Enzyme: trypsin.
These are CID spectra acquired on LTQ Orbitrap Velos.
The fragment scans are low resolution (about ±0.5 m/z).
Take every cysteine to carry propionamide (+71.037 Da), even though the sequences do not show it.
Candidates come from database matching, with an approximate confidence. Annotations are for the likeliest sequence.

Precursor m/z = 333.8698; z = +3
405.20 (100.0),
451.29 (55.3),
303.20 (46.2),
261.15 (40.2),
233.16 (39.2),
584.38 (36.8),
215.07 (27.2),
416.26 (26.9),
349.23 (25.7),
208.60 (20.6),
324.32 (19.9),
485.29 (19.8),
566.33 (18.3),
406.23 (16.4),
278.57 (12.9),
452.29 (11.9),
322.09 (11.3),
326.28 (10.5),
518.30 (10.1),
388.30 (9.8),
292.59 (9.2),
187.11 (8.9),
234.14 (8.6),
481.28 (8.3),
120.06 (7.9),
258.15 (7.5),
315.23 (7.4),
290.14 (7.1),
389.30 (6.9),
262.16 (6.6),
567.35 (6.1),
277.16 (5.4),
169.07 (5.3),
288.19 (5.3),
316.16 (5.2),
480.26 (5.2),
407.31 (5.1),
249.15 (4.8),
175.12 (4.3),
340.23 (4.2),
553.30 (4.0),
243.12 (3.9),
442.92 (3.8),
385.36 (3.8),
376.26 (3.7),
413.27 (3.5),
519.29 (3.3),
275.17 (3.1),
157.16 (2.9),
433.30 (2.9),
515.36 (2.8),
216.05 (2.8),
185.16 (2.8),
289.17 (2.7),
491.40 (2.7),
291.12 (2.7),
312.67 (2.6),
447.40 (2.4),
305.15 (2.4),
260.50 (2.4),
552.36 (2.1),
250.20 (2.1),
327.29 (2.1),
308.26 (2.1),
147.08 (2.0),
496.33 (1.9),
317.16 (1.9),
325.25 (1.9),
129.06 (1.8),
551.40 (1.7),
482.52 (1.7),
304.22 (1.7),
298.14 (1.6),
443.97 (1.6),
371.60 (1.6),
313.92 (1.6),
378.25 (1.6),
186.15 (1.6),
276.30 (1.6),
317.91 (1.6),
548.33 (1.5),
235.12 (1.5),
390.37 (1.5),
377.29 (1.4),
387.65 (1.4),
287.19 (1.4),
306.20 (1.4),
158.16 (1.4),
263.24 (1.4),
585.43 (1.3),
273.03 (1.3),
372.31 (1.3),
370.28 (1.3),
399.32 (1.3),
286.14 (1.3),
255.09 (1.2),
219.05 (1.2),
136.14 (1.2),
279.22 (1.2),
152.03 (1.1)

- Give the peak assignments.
  175.12 -> y1 +R; 303.20 -> y2 +Q; 416.26 -> y3 +L; 208.60 -> y3^2; 515.36 -> y4 +V; 485.29 -> b4; 584.38 -> b5 +V; 292.59 -> b5^2; 349.23 -> b6^2 +L; 566.33 -> b5-H2O; 567.35 -> b5-H2O+i; 585.43 -> b5+i

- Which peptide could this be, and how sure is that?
  KQLDVLQR (secure)

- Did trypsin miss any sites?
  After K1; 1 in total.

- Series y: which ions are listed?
  y1, y2, y3 and y4.

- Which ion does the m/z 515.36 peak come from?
  m/z 515.36 is y4: the last 4 residues (VLQR), charge 1+.